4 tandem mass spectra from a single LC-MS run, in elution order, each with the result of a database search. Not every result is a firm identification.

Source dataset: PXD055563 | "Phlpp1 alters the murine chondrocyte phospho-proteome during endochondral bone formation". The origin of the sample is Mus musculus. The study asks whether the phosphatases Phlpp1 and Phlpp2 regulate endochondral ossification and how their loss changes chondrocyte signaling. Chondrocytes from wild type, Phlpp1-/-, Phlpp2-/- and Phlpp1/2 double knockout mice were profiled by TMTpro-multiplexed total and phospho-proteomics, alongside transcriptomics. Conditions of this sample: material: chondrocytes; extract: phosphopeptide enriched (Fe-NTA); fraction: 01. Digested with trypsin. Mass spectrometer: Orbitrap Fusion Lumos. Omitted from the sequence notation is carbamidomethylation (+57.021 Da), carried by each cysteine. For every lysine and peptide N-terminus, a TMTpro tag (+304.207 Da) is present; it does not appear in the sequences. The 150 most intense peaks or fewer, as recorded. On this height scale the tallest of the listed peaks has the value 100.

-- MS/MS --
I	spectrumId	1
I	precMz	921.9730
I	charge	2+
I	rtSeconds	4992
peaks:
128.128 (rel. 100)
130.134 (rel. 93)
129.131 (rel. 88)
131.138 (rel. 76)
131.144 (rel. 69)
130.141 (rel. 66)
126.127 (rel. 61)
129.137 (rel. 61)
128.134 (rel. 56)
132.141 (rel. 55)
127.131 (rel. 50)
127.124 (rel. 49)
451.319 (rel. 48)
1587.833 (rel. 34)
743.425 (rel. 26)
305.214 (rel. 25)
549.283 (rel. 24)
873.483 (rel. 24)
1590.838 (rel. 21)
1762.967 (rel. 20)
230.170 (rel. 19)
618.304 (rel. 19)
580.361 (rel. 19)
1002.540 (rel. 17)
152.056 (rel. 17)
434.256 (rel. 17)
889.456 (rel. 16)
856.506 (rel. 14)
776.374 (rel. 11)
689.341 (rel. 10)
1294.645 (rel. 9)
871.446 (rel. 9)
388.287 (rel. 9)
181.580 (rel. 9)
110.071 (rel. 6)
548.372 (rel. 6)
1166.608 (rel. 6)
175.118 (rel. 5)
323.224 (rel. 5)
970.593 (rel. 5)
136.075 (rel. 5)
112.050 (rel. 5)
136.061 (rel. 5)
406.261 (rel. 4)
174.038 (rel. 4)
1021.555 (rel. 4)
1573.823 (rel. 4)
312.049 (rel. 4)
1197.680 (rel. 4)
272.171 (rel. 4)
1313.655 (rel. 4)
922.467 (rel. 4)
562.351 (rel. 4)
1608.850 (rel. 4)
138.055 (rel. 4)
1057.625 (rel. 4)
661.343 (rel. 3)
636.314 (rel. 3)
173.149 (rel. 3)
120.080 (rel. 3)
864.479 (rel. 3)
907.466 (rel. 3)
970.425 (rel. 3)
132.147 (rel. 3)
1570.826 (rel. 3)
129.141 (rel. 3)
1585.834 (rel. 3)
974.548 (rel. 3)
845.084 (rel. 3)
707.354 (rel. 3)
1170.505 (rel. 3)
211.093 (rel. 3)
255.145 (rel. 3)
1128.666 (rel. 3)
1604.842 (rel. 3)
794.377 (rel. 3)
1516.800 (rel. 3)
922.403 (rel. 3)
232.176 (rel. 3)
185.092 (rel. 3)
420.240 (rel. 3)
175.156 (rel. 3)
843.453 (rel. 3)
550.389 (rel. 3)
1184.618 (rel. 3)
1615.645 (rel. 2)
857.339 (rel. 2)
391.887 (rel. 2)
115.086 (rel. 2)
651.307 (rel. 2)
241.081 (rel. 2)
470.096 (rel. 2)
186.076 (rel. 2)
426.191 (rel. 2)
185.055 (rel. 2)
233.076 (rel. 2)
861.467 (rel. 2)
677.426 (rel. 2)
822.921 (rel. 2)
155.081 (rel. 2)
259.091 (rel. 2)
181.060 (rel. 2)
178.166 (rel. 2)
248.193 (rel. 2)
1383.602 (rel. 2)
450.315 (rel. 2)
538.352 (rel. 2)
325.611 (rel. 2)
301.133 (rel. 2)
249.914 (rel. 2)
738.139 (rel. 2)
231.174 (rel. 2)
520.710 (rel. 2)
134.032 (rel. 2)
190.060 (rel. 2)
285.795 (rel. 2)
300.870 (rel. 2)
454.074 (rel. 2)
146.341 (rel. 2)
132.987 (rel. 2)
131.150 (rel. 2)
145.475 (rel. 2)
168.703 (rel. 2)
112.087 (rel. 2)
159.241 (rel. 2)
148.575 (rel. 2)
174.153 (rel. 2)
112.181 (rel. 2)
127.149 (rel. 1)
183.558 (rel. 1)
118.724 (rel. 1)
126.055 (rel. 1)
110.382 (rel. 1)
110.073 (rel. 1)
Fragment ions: y1 = 451.319, y2 = 580.361, y3 = 743.425, y4 = 856.506, b1 = 434.256, b2 = 549.283, b3 = 636.314, b4 = 707.354, y2-H2O = 562.351, b3-H2O = 618.304, b4-H2O = 689.341, b5-H3PO4 = 776.374, b6-H3PO4 = 889.456, b7-H3PO4 = 1002.540, a1 = 406.261, Y immonium = 136.075, tag ion = 305.214, tag reporter = 126.127, tag reporter = 127.124, tag reporter = 127.131, tag reporter = 128.128, tag reporter = 128.134, tag reporter = 129.131, tag reporter = 129.137, tag reporter = 129.141, tag reporter = 130.134, tag reporter = 130.141, tag reporter = 131.138, tag reporter = 131.144, tag reporter = 131.150, tag reporter = 132.141, tag reporter = 132.147
Proposed peptide: EDSAS(ph)LLYEK
Match probability: 99%

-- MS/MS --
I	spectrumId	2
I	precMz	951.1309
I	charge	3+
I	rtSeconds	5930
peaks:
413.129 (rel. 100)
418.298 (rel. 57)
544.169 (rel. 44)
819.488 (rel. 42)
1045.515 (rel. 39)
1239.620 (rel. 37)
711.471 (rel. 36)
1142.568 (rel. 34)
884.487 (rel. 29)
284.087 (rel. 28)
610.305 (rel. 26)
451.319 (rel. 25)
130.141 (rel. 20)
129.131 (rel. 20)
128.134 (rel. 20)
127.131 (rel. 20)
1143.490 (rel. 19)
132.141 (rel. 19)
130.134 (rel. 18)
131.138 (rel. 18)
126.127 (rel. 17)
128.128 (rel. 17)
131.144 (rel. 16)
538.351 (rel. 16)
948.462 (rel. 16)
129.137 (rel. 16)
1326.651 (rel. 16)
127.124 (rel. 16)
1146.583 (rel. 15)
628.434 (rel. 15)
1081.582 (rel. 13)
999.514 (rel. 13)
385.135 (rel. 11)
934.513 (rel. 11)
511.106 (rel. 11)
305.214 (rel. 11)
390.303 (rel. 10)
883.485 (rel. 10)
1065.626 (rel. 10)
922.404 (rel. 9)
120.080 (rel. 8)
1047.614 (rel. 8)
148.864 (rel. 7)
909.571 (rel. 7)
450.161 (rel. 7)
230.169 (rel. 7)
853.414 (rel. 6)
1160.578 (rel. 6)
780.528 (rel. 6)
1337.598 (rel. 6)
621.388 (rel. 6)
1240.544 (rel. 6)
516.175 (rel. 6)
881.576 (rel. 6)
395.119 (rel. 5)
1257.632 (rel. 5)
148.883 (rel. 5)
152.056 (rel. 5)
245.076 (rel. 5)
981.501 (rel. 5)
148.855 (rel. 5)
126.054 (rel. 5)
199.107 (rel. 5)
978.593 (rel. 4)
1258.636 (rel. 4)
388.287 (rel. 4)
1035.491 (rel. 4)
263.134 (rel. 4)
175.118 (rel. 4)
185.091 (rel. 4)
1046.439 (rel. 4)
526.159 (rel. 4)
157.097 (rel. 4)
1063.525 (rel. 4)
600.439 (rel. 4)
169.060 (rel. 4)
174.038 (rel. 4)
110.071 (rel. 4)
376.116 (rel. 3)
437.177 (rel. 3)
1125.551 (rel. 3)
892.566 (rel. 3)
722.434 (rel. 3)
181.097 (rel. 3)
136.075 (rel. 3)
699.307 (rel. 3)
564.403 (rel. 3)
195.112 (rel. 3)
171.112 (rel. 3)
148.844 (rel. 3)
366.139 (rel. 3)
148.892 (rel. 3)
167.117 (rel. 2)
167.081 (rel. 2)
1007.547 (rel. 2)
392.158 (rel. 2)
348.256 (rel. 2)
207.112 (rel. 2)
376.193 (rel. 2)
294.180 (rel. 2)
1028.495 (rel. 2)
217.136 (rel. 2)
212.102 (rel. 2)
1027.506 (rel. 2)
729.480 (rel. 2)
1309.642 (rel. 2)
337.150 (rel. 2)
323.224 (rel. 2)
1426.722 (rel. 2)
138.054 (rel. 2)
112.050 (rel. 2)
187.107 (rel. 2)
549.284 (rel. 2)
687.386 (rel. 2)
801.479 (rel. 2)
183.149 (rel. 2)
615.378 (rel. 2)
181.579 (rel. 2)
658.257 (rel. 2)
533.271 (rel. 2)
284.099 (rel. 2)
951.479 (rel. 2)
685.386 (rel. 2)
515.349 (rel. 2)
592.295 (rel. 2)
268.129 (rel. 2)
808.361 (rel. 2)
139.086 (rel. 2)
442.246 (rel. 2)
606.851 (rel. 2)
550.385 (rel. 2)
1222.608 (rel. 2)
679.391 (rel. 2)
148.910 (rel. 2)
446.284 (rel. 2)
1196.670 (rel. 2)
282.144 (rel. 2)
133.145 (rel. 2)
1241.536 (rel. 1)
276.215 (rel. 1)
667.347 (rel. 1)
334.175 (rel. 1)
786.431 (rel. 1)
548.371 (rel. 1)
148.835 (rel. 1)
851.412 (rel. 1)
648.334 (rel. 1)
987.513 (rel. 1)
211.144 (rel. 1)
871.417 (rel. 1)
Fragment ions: y1 = 175.118, y3 = 376.193, y5 = 610.305, y9 = 1046.439, y10 = 1143.490, y11 = 1240.544, y12 = 1337.598, b1 = 418.298, b2 = 515.349, b3 = 628.434, b6 = 1007.547, y5-H2O = 592.295, y8-H3PO4 = 851.412, y9-H3PO4 = 948.462, y10-H3PO4 = 1045.515, y11-H3PO4 = 1142.568, y12-H3PO4 = 1239.620, y13-H3PO4 = 1326.651, b4-H3PO4 = 711.471, b6-H3PO4 = 909.571, a1 = 390.303, a3 = 600.439, internal SPP = 282.144, internal SFV = 334.175, internal PIT(ph) = 392.158, H immonium = 110.071, F immonium = 120.080, tag ion = 305.214, tag reporter = 126.127, tag reporter = 127.124, tag reporter = 127.131, tag reporter = 128.128, tag reporter = 128.134, tag reporter = 129.131, tag reporter = 129.137, tag reporter = 130.134, tag reporter = 130.141, tag reporter = 131.138, tag reporter = 131.144, tag reporter = 132.141, tag reporter = 133.145
Proposed peptide: IPIT(ph)PTSSFVSPPPPTAS(ph)PHSNR
Match probability: 50%
Next best: IPITPT(ph)SSFVSPPPPTAS(ph)PHSNR (confidence 30%)

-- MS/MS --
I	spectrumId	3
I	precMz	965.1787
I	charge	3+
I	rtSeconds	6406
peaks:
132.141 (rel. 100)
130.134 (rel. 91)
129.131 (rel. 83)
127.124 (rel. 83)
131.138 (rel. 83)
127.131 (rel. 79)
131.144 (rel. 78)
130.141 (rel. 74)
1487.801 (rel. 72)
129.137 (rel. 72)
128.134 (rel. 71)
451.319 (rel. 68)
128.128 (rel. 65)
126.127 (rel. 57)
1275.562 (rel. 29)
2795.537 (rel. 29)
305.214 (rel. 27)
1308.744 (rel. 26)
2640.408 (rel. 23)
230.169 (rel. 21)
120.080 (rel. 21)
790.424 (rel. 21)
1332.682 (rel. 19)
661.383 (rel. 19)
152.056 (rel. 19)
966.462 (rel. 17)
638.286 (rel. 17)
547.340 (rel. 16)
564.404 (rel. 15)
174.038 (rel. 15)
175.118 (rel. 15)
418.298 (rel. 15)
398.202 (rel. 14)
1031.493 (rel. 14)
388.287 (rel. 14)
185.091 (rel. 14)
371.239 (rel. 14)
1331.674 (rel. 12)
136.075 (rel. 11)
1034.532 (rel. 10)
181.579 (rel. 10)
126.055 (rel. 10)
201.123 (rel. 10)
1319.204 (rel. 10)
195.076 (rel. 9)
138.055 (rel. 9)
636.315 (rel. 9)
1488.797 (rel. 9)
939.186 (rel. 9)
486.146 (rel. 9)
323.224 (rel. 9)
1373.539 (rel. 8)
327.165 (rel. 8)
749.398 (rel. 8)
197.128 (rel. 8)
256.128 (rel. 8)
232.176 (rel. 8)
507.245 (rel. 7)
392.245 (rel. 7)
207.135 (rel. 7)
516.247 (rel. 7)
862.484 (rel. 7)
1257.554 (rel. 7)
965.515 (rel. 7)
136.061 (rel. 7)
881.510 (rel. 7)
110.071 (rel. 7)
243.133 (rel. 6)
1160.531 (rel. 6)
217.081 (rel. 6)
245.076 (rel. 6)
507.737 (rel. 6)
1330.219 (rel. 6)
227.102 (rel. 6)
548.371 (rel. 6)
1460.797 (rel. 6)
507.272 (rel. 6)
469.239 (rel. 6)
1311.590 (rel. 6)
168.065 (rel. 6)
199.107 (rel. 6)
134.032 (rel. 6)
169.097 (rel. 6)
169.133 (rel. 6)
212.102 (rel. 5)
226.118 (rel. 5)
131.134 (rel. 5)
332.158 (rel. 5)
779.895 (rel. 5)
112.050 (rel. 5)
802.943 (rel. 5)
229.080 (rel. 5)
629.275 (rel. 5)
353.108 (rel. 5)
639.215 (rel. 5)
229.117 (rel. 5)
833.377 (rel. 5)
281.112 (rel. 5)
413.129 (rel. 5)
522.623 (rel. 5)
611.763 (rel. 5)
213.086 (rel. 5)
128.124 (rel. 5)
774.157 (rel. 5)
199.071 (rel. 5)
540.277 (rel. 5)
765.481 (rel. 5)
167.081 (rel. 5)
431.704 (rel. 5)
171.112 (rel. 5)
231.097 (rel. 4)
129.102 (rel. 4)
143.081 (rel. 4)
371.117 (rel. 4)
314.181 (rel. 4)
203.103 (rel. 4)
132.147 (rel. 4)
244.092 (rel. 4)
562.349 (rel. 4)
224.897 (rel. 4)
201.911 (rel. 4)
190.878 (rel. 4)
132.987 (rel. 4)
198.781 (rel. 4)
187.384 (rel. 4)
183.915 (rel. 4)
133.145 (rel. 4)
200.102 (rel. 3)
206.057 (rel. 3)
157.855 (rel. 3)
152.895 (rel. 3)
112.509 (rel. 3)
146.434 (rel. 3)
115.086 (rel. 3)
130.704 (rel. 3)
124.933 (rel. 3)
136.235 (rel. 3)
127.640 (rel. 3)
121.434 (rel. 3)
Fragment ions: y1 = 451.319, y2 = 564.404, y10 = 1308.744, b1 = 392.245, b2 = 507.272, b3 = 636.315, b4 = 749.398, b5 = 862.484, b7 = 1034.532, y4-NH3 = 765.481, y14-H3PO4²⁺ = 881.510, b11-H3PO4 = 1487.801, internal LTR = 371.239, F immonium = 120.080, tag ion = 305.214, tag reporter = 126.127, tag reporter = 127.124, tag reporter = 127.131, tag reporter = 128.124, tag reporter = 128.128, tag reporter = 128.134, tag reporter = 129.131, tag reporter = 129.137, tag reporter = 130.134, tag reporter = 130.141, tag reporter = 131.134, tag reporter = 131.138, tag reporter = 131.144, tag reporter = 132.141, tag reporter = 132.147, tag reporter = 133.145, b11-H3PO4 13C = 1488.797
Proposed peptide: SDELLGDLTRT(ph)PPSSSAAFLK
Match probability: 50%
Next best: SDELLGDLT(ph)RTPPSSSAAFLK (confidence 20%); SDELLGDLTRTPPSS(ph)SAAFLK (confidence 5%); SDELLGDLTRTPPSSS(ph)AAFLK (confidence 5%)

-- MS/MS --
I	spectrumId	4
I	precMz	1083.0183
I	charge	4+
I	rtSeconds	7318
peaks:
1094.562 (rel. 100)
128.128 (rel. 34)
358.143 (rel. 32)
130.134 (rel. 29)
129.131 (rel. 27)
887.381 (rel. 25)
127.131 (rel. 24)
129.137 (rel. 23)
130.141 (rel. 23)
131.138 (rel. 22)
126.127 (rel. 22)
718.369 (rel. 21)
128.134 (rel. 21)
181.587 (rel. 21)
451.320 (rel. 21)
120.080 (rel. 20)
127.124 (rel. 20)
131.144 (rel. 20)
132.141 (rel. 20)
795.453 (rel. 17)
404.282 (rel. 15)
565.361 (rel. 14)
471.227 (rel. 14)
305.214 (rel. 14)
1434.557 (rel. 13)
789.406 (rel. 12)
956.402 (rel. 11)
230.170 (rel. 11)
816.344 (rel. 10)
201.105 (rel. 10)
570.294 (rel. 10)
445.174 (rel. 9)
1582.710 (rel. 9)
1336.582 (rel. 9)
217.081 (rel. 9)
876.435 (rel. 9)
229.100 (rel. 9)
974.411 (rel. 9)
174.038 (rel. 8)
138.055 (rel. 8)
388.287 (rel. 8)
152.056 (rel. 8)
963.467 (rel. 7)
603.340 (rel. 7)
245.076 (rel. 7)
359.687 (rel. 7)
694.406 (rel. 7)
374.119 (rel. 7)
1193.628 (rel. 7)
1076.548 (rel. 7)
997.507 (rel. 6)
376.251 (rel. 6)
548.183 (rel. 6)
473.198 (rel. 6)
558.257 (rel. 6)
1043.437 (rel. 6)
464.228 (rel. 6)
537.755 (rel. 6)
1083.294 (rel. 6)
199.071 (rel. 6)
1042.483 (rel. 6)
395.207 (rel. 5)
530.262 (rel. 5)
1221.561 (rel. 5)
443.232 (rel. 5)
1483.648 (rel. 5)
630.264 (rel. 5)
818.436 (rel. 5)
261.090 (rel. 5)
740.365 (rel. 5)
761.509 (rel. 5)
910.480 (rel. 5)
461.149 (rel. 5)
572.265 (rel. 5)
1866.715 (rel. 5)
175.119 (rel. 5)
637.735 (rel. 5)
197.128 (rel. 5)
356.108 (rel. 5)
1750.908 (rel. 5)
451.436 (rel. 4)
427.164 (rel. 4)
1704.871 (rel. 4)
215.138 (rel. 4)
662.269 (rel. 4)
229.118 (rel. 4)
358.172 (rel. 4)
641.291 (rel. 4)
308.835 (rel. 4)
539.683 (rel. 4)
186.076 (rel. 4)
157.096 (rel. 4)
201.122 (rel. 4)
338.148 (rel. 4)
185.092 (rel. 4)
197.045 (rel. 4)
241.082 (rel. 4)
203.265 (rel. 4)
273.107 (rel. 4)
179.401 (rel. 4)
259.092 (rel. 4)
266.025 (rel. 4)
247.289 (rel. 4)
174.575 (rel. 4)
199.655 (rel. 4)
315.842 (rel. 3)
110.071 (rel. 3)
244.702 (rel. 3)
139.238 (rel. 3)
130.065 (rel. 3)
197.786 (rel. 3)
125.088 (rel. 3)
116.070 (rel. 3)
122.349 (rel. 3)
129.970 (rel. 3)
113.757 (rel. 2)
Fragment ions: y1 = 451.320, y2 = 565.361, y3 = 694.406, y4 = 795.453, y5 = 910.480, y6 = 997.507, y7 = 1094.562, y8 = 1193.628, b1 = 376.251, b5 = 816.344, b6 = 887.381, b7 = 974.411, b11 = 1434.557, y7-H2O = 1076.548, b4-H3PO4 = 603.340, b5-H3PO4 = 718.369, b6-H3PO4 = 789.406, b7-H3PO4 = 876.435, b7-H2O = 956.402, b8-H3PO4 = 963.467, b8-H2O = 1043.437, b10-H3PO4 = 1221.561, b11-H3PO4 = 1336.582, b12-H3PO4 = 1483.648, b13-H3PO4 = 1582.710, internal SP-CO = 157.096, internal SP = 185.092, internal VP = 197.128, internal TD-H2O = 199.071, internal PM-CO = 201.105, internal VT = 201.122, internal LT = 215.138, internal TD = 217.081, internal PM = 229.100, internal DI = 229.118, internal EE-H2O = 241.082, internal ED = 245.076, internal EE = 259.092, internal ME = 261.090, internal EED-H2O = 356.108, internal PME = 358.143, internal TQQ = 358.172, internal EED = 374.119, internal SPME = 445.174, internal SEED = 461.149, internal PMEI = 471.227, internal TQQD = 473.198, internal PMEIV = 570.294, F immonium = 120.080, tag ion = 305.214, tag reporter = 126.127, tag reporter = 127.124, tag reporter = 127.131, tag reporter = 128.128, tag reporter = 128.134, tag reporter = 129.131, tag reporter = 129.137, tag reporter = 130.134, tag reporter = 130.141, tag reporter = 131.138, tag reporter = 131.144, tag reporter = 132.141
Proposed peptide: AGS(ph)TDASSEEDFVLTSPMEIVTQQDIVPSDTENK
Match probability: 65%
Next best: AGST(ph)DASSEEDFVLTSPMEIVTQQDIVPSDTENK (confidence 30%)